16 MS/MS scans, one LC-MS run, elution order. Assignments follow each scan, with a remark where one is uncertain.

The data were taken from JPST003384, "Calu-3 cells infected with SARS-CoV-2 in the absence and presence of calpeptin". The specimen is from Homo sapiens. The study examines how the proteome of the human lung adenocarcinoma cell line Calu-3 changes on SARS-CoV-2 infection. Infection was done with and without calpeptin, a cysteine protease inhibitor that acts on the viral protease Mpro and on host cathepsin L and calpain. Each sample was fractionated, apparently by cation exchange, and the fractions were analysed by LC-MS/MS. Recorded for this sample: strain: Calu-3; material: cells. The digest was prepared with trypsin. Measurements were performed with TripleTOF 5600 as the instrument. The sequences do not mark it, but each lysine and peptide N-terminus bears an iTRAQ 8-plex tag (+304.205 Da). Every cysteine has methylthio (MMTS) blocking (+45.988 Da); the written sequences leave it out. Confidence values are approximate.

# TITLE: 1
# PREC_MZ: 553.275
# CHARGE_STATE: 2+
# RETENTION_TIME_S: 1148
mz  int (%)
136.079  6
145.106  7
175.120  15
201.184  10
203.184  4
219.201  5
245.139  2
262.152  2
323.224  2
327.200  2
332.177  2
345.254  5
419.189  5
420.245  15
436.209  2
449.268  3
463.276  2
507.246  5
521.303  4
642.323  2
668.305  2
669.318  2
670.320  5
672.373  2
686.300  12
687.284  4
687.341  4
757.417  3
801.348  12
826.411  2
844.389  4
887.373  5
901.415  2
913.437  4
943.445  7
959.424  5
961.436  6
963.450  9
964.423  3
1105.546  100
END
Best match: DSYSSSR
Reliability: 0.90
Measured neutral mass: 1104.535 Da
Labelled peaks: 175.120: y1, 262.152: y2, 419.189: y4-NH3, 420.245: b1, 436.209: y4, 668.305: y6-H2O, 686.300: y6, 844.389: b5, 913.437: b6-H2O

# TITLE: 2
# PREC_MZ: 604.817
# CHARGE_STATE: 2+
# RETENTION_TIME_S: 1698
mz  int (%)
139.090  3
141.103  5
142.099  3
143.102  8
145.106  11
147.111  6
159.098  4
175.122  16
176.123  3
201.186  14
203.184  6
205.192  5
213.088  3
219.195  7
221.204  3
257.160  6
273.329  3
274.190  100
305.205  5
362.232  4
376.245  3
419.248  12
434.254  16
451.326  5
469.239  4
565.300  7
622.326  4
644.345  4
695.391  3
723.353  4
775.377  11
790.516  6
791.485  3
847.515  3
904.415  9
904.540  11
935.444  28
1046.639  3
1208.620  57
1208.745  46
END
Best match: EMGTPDVR
Reliability: 0.99
Source protein: Large ribosomal subunit protein eL31 (RPL31, P62899); Protein's organism: Homo sapiens; Measured neutral mass: 1207.619 Da
Labelled peaks: 175.122: y1, 176.123: y1 M+1, 213.088: int(PD), 257.160: y2-NH3, 274.190: y2, 434.254: b1, 469.239: y4-NH3, 565.300: b2, 622.326: b3, 644.345: y6, 723.353: b4, 775.377: y7, 935.444: b6

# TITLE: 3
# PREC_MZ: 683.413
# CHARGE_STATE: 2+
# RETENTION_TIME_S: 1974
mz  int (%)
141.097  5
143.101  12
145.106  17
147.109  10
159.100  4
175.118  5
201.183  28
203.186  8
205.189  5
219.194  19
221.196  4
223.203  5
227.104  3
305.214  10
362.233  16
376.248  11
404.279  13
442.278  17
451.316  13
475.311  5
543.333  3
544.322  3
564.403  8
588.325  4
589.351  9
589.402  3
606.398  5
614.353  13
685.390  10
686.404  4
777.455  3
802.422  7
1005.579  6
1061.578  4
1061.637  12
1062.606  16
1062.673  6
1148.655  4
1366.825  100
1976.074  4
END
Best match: GPEVDIK
Reliability: 0.40
Competing matches: GPEVDLK [0.40]
Measured neutral mass: 1364.811 Da
Labelled peaks for the leading candidate: 305.214: cleaved tag, 362.233: b1, 451.316: y1, 564.403: y2, 588.325: b3, 802.422: b5

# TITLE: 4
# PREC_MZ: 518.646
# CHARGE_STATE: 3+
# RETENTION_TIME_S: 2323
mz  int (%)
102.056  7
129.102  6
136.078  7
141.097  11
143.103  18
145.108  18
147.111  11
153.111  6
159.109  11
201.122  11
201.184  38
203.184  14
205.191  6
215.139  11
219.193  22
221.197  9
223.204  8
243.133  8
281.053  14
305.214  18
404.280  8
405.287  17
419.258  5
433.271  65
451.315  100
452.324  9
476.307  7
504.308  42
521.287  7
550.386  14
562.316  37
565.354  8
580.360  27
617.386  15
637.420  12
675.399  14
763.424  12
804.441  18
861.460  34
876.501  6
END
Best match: QELELSVK
Reliability: 0.90
Source protein: UTP--glucose-1-phosphate uridylyltransferase (UGP2, Q16851); Protein's organism: Homo sapiens; Measured neutral mass: 1552.916 Da
Labelled peaks: 102.056: Imm-E, 305.214: cleaved tag, 433.271: b1, 451.315: y1, 550.386: y2, 562.316: b2, 637.420: y3, 675.399: b3, 804.441: b4

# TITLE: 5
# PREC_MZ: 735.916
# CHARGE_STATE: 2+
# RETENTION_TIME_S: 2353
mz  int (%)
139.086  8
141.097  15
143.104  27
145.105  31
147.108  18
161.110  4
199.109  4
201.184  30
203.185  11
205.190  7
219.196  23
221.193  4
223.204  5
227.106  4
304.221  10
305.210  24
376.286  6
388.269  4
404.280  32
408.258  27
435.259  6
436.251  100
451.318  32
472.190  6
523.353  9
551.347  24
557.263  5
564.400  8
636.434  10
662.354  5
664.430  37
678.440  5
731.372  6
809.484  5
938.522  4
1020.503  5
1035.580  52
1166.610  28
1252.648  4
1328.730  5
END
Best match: MPEMNIK
Reliability: 0.99
Source protein: Neuroblast differentiation-associated protein AHNAK (AHNAK, Q09666); Protein's organism: Homo sapiens; Measured neutral mass: 1469.817 Da
Labelled peaks: 305.210: cleaved tag, 408.258: a1, 436.251: b1, 451.318: y1, 564.400: y2, 662.354: b3, 678.440: y3, 809.484: y4, 938.522: y5, 1020.503: b6, 1035.580: y6

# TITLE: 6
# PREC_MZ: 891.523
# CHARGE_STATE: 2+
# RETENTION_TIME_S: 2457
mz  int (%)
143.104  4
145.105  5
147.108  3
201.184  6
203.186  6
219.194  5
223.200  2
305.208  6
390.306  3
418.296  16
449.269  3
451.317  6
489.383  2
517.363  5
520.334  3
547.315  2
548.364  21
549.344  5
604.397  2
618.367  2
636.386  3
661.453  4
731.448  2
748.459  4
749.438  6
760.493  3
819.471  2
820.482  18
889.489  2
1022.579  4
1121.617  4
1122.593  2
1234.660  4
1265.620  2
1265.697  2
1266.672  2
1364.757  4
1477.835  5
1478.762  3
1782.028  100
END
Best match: LVSESSDVLPK
Reliability: 0.99
Source protein: Keratin, type II cytoskeletal 8 (KRT8, P05787); Protein's organism: Homo sapiens; Measured neutral mass: 1781.031 Da
Labelled peaks: 390.306: a1, 418.296: b1, 451.317: y1, 517.363: b2, 548.364: y2, 604.397: b3, 661.453: y3, 820.482: b5, 889.489: b6-H2O, 1121.617: b8, 1265.697: y9, 1364.757: y10

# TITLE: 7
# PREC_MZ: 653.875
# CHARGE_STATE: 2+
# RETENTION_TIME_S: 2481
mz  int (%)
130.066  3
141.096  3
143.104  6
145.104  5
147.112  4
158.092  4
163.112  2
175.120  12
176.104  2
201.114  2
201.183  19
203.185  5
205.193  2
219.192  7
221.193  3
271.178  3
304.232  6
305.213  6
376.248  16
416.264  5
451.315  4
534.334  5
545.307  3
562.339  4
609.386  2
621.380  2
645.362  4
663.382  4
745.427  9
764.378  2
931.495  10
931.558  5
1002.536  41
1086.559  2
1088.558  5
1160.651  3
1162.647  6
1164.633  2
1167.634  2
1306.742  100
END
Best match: AWTVEQLR
Reliability: 0.99
Source protein: Peptidyl-prolyl cis-trans isomerase FKBP3 (FKBP3, Q00688); Protein's organism: Homo sapiens; Measured neutral mass: 1305.735 Da
Labelled peaks: 158.092: y1-NH3, 175.120: y1, 271.178: y2-NH3, 305.213: cleaved tag, 376.248: b1, 416.264: y3, 534.334: a2, 545.307: y4, 562.339: b2, 645.362: precursor-NH3²⁺, 663.382: b3, 745.427: y6, 931.495: y7, 1002.536: b6-NH3, 1306.742: precursor

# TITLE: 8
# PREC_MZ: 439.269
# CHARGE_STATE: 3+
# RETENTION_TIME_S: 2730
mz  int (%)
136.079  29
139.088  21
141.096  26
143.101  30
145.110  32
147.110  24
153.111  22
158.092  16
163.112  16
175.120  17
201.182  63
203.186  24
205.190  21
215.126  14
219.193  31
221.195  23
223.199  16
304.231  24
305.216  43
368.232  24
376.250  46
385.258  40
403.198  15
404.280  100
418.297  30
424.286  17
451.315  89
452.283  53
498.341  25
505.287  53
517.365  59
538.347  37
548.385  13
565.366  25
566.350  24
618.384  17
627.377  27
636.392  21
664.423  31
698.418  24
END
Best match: AELAELPLR
Reliability: 0.99
Source protein: Vacuolar protein sorting-associated protein 35 (VPS35, Q96QK1); Protein's organism: Homo sapiens; Measured neutral mass: 1314.785 Da
Labelled peaks: 158.092: y1-NH3, 175.120: y1, 305.216: cleaved tag, 368.232: y3-NH3, 376.250: b1, 385.258: y3, 498.341: y4, 505.287: b2, 618.384: b3, 627.377: y5, 698.418: y6

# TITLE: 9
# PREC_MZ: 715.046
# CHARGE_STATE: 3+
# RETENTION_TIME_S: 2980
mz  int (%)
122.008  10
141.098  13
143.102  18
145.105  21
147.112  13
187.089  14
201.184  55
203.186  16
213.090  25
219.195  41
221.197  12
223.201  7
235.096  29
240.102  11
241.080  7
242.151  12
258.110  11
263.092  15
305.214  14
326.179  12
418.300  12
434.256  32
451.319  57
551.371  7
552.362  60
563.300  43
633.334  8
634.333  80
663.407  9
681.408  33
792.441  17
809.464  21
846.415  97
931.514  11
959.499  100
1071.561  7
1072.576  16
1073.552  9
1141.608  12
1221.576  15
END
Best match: EEAPDILCLQETK
Reliability: 0.99
Source protein: DNA repair nuclease/redox regulator APEX1 (APEX1, P27695); Protein's organism: Homo sapiens; Measured neutral mass: 2142.116 Da
Labelled peaks: 242.151: int(LQ), 258.110: int(QE), 305.214: cleaved tag, 434.256: b1, 451.319: y1, 552.362: y2, 563.300: b2, 634.333: b3, 663.407: y3-H2O, 681.408: y3, 792.441: y4-NH3, 809.464: y4, 846.415: b5, 959.499: b6, 1071.561: y6, 1072.576: b7, 1221.576: b8

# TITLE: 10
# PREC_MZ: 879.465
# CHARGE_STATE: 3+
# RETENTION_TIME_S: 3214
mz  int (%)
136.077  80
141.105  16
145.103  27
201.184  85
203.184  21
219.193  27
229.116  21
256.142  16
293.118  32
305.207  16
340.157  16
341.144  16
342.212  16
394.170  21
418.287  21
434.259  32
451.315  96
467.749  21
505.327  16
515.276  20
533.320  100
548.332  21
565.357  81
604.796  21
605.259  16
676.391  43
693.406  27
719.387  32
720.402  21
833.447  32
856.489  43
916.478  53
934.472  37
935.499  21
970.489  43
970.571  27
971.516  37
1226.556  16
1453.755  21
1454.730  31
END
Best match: EVWNTYELDLVNYQNK
Reliability: 0.90
Source protein: Cytoplasmic dynein 1 heavy chain 1 (DYNC1H1, Q14204); Protein's organism: Homo sapiens; Measured neutral mass: 2635.373 Da
Labelled peaks: 136.077: Imm-Y, 434.259: b1, 451.315: y1, 505.327: a2, 533.320: b2, 548.332: y2-NH3, 565.357: y2, 676.391: y3-NH3, 833.447: b4, 856.489: y4, 916.478: b5-H2O, 1454.730: b9

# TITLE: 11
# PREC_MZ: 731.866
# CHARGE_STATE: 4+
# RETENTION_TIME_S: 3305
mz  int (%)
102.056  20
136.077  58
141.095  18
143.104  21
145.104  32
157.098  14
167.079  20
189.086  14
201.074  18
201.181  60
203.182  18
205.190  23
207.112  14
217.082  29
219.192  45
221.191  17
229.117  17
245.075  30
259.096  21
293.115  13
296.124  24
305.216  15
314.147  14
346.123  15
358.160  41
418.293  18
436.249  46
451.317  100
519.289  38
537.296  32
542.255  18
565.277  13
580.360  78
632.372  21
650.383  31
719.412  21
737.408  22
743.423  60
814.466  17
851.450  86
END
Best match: MTLSNPSELDELMSEEAYEK
Reliability: 0.90
Source protein: Glycine cleavage system H protein, mitochondrial (GCSH, P23434); Protein's organism: Homo sapiens; Measured neutral mass: 2923.435 Da
Labelled peaks: 102.056: Imm-E, 136.077: Imm-Y, 189.086: int(SE-CO), 217.082: int(SE), 229.117: int(LD), 245.075: int(DE), 346.123: int(SEE), 358.160: int(ELD), 436.249: b1, 451.317: y1, 519.289: b2-H2O, 537.296: b2, 580.360: y2, 632.372: b3-H2O, 650.383: b3, 719.412: b4-H2O, 737.408: b4, 743.423: y3, 814.466: y4, 851.450: b5

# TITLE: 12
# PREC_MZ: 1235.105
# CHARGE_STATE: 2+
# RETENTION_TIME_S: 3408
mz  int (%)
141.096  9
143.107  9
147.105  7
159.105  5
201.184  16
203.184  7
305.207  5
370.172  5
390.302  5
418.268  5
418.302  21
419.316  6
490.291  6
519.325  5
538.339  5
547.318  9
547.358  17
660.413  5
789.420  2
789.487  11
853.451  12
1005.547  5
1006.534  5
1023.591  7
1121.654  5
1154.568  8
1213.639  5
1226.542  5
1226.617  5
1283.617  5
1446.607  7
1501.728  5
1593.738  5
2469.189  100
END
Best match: IEIESFYEGEDFSETLTR
Reliability: 0.90
Source protein: Endoplasmic reticulum chaperone BiP (HSPA5, P11021); Protein's organism: Homo sapiens; Measured neutral mass: 2468.195 Da
Labelled peaks: 390.302: a1, 418.302: b1, 490.291: y4, 660.413: b3, 853.451: y7, 1005.547: b6-H2O, 1501.728: b10, 1593.738: y13, 2469.189: precursor

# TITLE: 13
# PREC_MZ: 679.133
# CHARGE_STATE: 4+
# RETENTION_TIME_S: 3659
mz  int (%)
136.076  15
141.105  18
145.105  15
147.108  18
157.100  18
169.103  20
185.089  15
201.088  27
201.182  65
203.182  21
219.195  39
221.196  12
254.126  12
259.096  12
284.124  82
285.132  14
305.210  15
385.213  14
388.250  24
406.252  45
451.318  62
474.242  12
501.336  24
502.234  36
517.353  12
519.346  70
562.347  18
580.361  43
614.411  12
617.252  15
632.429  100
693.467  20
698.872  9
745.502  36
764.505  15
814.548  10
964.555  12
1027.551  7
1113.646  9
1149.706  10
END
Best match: TILLSTTDPADFAVAEALEK
Reliability: 0.90
Source protein: Afadin (AFDN, P55196); Protein's organism: Homo sapiens; Measured neutral mass: 2712.503 Da
Labelled peaks: 284.124: int(DPA), 305.210: cleaved tag, 451.318: y1, 501.336: b2-H2O, 519.346: b2, 562.347: y2-H2O, 580.361: y2, 614.411: b3-H2O, 632.429: b3, 698.872: y10²⁺, 745.502: b4, 814.548: b5-H2O, 964.555: y6

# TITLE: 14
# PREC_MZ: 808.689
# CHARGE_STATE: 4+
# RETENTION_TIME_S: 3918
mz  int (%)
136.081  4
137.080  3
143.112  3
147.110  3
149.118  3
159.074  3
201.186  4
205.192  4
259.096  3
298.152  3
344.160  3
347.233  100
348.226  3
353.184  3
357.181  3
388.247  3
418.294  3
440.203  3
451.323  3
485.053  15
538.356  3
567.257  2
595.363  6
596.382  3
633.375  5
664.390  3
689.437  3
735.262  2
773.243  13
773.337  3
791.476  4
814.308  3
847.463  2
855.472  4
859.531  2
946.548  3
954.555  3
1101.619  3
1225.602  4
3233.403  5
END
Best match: TNLYQDDAVTGEAAGLALGLVM(+15.99)LGSK
Reliability: 0.60
Measured neutral mass: 3230.727 Da
Labelled peaks: 451.323: y1, 538.356: y2, 595.363: y3, 633.375: b3, 954.555: y6, 1225.602: b8

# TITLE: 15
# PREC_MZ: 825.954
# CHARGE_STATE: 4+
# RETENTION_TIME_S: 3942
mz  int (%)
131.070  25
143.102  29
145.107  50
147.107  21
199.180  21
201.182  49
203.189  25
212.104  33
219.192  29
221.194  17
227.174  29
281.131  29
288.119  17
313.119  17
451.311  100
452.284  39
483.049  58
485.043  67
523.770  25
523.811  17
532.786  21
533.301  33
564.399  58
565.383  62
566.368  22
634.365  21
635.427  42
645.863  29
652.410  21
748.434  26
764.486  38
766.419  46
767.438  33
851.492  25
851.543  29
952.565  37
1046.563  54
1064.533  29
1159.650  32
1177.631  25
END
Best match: FISNPNSIILAVTAANTDMATSEALK
Reliability: 0.90
Source protein: Dynamin-1-like protein (DNM1L, O00429); Protein's organism: Homo sapiens; Measured neutral mass: 3299.787 Da
Labelled peaks: 288.119: int(SEA), 451.311: y1, 452.284: b1, 564.399: y2, 635.427: y3, 748.434: b4-H2O, 764.486: y4, 952.565: y6, 1046.563: b7-H2O, 1159.650: b8-H2O, 1177.631: b8

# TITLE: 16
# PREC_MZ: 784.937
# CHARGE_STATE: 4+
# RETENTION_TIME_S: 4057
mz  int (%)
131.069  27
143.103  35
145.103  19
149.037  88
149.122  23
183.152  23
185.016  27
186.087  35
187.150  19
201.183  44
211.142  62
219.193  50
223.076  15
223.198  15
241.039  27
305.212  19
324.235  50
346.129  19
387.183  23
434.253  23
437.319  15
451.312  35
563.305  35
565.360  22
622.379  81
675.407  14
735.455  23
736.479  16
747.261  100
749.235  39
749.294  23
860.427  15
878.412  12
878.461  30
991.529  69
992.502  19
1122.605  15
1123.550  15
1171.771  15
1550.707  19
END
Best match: EELDSLMTDETIANVPILILGNK
Reliability: 0.90
Source protein: Small COPII coat GTPase SAR1B (SAR1B, Q9Y6B6); Protein's organism: Homo sapiens; Measured neutral mass: 3135.719 Da
Labelled peaks: 305.212: cleaved tag, 434.253: b1, 451.312: y1, 563.305: b2, 565.360: y2, 622.379: y3, 735.455: y4, 860.427: b5-H2O, 991.529: b6, 1171.771: y8, 1550.707: b11-H2O